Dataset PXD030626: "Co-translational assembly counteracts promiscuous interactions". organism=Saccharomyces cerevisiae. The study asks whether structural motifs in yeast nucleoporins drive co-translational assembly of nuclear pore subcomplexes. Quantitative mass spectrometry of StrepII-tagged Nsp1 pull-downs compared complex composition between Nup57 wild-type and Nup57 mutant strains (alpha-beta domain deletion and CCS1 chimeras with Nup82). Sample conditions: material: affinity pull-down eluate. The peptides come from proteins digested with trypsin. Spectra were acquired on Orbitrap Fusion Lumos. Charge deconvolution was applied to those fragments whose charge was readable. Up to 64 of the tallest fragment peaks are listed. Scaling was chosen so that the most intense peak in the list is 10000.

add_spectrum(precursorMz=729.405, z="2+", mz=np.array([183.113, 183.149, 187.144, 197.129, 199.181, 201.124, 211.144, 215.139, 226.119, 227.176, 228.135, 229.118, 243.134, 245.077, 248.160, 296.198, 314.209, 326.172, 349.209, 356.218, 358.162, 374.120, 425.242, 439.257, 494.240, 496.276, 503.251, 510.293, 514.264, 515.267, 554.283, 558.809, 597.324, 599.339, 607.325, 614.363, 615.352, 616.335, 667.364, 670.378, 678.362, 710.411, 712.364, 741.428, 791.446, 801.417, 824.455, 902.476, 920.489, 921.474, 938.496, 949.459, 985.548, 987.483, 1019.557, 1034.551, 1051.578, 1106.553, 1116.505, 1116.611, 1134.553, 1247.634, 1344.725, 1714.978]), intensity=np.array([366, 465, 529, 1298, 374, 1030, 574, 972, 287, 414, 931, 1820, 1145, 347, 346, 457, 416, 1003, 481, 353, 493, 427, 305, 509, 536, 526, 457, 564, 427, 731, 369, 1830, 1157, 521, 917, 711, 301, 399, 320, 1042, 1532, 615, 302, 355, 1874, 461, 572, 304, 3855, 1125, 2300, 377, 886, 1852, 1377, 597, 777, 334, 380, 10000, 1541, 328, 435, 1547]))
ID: IDIPVELALMTSR (confident, 99%)
Intensity explained: 56%
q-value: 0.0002
Species: Saccharomyces cerevisiae
Residues whose order the peaks leave open: M10-R13
Interpreted peaks:
183.149  int. IP-CO
197.129  int. PV
201.124  a2
211.144  int. IP
215.139  int. EL-CO
229.118  b2
243.134  int. EL
314.209  a3
326.172  int. DIP
425.242  int. DIPV
439.257  b4
494.240  y4
510.293  int. PVELA
558.809  y10^2
607.325  y5
615.352  y11^2
667.364  b6
678.362  y6
791.446  y7
902.476  y8-H2O
920.489  y8
1019.557  y9
1116.611  y10
1344.725  y12